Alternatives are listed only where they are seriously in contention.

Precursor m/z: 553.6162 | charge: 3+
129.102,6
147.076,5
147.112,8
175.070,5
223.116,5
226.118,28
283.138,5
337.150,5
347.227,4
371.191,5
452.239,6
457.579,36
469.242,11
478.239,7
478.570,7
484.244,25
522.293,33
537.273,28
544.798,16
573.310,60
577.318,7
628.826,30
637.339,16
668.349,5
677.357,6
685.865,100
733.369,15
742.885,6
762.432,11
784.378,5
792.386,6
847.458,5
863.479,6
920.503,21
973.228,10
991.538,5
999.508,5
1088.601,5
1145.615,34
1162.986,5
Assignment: SSNPQGPAGTGKTETVK - confident
Modified residues: none; Elemental formula: C68H115N21O27
Marked peaks: y1-H2O (129.10) | a2 (147.08) | y1 (147.11) | b2 (175.07) | int PQ (226.12) | int PQG (283.14) | y3 (347.23) | y9-NH3++ (452.24) | y14+++ (457.58) | y11++ (544.80) | y12++ (573.31) | y5 (577.32) | y13-NH3++ (628.83) | y13++ (637.34) | y14-NH3++ (677.36) | y14++ (685.87) | y15++ (742.89) | y7 (762.43) | y8 (863.48) | y9 (920.50) | y10 (991.54) | y12 (1145.62)

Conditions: The sample comes from Spironucleus salmonicida. Conditions of this sample: extract: native anti-HA co-immunoprecipitation eluate. Proteins were digested with trypsin. Source instrument: Orbitrap Fusion Lumos.